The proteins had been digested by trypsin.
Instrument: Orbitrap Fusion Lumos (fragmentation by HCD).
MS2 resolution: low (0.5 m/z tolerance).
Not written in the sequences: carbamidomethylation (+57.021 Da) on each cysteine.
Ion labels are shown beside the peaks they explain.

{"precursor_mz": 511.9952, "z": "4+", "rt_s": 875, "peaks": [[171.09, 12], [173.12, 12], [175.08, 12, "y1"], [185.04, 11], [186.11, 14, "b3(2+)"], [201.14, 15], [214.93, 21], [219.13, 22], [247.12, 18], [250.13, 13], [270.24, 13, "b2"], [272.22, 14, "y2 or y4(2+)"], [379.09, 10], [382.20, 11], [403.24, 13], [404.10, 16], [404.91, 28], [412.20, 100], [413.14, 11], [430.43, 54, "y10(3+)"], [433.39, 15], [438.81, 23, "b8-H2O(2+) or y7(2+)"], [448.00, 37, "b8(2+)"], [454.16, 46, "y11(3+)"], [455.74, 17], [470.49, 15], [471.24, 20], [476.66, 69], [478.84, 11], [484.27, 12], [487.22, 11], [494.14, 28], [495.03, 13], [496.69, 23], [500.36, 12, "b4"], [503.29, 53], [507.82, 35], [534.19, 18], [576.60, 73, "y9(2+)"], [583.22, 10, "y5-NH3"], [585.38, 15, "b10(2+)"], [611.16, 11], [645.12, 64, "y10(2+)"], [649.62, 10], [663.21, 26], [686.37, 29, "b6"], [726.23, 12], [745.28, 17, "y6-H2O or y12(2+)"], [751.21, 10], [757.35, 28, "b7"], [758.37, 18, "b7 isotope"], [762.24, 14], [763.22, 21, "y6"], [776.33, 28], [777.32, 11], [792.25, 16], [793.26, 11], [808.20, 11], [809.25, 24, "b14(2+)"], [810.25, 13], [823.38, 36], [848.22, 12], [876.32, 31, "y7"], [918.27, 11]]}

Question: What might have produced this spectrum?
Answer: RITEGEAHCDIYGDRPR
Estimated confidence: high, 99%
Also possible: -

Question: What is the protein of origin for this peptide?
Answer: GATOR1 complex protein DEPDC5 (DEPDC5, O75140, Homo sapiens), residues 958 to 974.

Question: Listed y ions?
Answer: y1, y6, y7, y9, y10 and y11.

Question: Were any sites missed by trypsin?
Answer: 1, on the C-terminal side of R1.

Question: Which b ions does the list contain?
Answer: b2, b3, b4, b6, b7, b8, b10 and b14.